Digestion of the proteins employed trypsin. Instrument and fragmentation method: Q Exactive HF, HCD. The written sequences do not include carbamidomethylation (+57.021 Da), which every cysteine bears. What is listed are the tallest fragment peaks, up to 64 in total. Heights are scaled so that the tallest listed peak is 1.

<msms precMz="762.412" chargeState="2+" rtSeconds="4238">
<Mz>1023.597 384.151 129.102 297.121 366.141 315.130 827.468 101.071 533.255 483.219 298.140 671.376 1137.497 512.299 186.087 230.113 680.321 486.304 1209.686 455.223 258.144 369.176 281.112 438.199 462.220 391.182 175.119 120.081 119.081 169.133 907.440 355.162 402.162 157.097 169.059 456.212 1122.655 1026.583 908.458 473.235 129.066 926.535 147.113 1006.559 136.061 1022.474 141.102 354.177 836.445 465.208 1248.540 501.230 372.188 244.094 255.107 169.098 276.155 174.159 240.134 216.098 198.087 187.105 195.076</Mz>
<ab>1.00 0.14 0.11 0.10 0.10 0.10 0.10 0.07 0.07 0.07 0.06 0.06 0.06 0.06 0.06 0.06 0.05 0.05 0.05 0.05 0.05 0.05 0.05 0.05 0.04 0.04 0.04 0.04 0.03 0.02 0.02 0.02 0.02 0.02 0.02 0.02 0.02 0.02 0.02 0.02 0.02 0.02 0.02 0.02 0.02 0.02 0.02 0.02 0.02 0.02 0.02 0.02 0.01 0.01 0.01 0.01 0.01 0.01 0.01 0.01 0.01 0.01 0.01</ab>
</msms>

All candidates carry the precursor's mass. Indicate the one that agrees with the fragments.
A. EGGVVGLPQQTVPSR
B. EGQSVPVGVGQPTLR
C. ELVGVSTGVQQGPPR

The answer is B. Matches (b and y ions) = 2 for A, 12 for B and 1 for C.

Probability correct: 99%
Annotation: y10 at 1023.597; b4-H2O at 384.151; int VG-CO at 129.102; b3-H2O at 297.121; b3 at 315.130; y8 at 827.468; immonium Q at 101.071; b5-H2O at 483.219; y6 at 671.376; y10^2+ at 512.299; int GQ at 186.087; b7-NH3 at 680.321; y4 at 486.304; y12 at 1209.686; y1 at 175.119; b4 at 402.162; int VG at 157.097; b2-H2O at 169.059; y11 at 1122.655; a5 at 473.235; y9 at 926.535; y10-NH3 at 1006.559; b5 at 501.230; int GQSV at 372.188; int SV-H2O at 169.098; int QS at 216.098; int QS-H2O at 198.087; int SV at 187.105